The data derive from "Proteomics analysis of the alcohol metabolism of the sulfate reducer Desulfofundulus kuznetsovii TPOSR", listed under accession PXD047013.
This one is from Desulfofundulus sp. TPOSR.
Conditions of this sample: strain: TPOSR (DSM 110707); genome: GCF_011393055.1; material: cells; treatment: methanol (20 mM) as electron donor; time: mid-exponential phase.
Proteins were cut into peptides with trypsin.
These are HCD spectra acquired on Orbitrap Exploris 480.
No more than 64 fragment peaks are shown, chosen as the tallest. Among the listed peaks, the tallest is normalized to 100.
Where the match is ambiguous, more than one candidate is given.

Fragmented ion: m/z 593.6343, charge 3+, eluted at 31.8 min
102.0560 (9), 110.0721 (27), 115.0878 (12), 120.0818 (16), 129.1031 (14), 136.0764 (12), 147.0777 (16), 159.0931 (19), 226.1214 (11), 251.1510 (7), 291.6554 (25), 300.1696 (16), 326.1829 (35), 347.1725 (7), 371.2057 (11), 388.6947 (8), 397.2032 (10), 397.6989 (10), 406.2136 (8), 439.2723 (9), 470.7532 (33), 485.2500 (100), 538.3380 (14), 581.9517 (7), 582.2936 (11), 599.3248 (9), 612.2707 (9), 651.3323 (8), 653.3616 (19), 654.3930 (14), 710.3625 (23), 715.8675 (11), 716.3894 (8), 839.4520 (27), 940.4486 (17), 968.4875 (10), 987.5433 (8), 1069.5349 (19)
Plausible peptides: {"RVDNPQTEWDVLHGL": 0.99}
Molecular formula: C78H119N23O25
Explained intensity: 72%
Neutral mass: 1777.881 Da
Order not shown by the fragments: R1-D3, H13-L15
Peak identities:
326.1829	y3
439.2723	y4
538.3380	y5
653.3616	y6
839.4520	y7
968.4875	y8
1069.5349	y9
371.2057	b3
485.2500	b4
582.2936	b5
291.6554	b5 2+
710.3625	b6
406.2136	b7 2+
940.4486	b8
120.0818	b2-NH3 2+
347.1725	b6-NH3 2+
397.2032	b7-H2O 2+
397.6989	b7-NH3 2+
612.2707	b10-H2O 2+
226.1214	int(PQ)
251.1510	int(LH)
102.0560	Imm-E
110.0721	Imm-H
159.0931	Imm-W